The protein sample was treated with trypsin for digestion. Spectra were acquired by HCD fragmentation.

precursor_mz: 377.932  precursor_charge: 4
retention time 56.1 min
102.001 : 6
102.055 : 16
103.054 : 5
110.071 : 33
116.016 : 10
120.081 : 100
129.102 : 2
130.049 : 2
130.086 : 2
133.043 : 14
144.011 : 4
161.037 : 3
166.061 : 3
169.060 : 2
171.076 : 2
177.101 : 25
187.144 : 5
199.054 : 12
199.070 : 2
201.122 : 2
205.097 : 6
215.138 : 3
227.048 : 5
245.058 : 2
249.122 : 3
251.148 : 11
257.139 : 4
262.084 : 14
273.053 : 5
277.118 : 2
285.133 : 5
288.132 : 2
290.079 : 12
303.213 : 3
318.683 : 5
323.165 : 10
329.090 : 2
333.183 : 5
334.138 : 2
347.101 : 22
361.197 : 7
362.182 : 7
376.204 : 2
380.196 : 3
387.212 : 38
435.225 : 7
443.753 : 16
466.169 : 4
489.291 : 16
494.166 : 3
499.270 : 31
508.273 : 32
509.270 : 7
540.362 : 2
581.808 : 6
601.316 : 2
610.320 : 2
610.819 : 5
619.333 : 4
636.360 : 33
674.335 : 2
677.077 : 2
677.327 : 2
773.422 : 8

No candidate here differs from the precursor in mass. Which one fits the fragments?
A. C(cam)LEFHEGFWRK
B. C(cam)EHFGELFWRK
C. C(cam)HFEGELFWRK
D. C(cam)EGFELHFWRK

Answer: D
Per candidate, the matched b and y ions number 4 for A, 6 for B, 4 for C and 13 for D.

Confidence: 0.99
Explained peaks: Imm-E (102.055), Imm-H (110.071), Imm-F (120.081), y1-H2O (129.102), y1-NH3 (130.086), a1 (133.043), int(GF-CO) (177.101), int(GF) (205.097), int(FE-CO) (249.122), int(LH) (251.148), int(HF-CO) (257.139), a2 (262.084), int(FE) (277.118), int(HF) (285.133), b2 (290.079), y2 (303.213), y4^2 (318.683), b3-H2O (329.090), int(EGF) (334.138), b3 (347.101), y5^2 (387.212), y6^2 (443.753), y3 (489.291), b4 (494.166), y7-H2O^2 (499.270), y7^2 (508.273), y8^2 (581.808), y9-H2O^2 (601.316), y9^2 (610.320), y4-NH3 (619.333), y4 (636.360), y5 (773.422)